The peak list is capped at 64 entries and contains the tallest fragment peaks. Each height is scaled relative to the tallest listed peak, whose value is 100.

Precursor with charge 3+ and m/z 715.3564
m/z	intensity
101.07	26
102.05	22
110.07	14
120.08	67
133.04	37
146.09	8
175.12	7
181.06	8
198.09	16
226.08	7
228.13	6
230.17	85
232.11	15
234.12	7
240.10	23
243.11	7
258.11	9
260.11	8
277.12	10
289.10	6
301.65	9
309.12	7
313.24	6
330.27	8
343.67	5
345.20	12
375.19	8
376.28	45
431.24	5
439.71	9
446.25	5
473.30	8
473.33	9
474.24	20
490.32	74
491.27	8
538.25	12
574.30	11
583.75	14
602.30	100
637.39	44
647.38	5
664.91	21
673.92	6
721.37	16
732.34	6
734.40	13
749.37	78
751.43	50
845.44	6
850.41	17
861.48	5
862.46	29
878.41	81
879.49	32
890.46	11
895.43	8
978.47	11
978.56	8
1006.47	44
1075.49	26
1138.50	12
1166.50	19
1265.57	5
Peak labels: y1 at 376.28, y2 at 490.32, y3 at 637.39, y4 at 751.43, y5 at 879.49, y6 at 978.56, b1 at 345.20, b2 at 474.24, b3 at 602.30, b4 at 749.37, b5 at 878.41, b6 at 1006.47, b7 at 1166.50, b8 at 1265.57, y2-17 at 473.30, y4-17 at 734.40, y5-17 at 862.46, b4-17 at 732.34, a2 at 446.25, a3 at 574.30, a4 at 721.37, a5 at 850.41, a6 at 978.47, a7 at 1138.50, int(VQ) at 228.13, int(C(+57.02)V-28) at 232.11, int(EQ-18) at 240.10, int(QN) at 243.11, int(EQ) at 258.11, int(C(+57.02)V) at 260.11, int(FE) at 277.12, int(QC(+57.02)) at 289.10, imm(Q) at 101.07, imm(E) at 102.05, imm(F) at 120.08, imm(C(cam)) at 133.04, intact tag at 230.17
Putative peptide: (+229.16)-DEQFEQC(+57.02)VQNFNK(+229.16) [0.99]
Formula: C87[13C]8H144N22[15N]2O30S
Mass error: +3.0 ppm
Backbone bonds with an ion: 12 of 12
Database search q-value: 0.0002
Protein match: Myc box-dependent-interacting protein 1 (Bin1, O08839)
Measured neutral mass: 2143.047 Da

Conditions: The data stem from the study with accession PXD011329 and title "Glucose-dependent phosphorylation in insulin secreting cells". The sample analysed here came from Rattus norvegicus. Sample conditions: strain: INS-1E; material: cell lysate; medium: Krebs-Ringer bicarbonate HEPES buffer; extract: TiO2 phosphopeptide-enriched; multiplexed conditions: high glucose 16.7 mM and low glucose 2.5 mM at 5, 30 and 60 min. Protein cleavage by trypsin. Note that the instrument was LTQ Orbitrap Elite.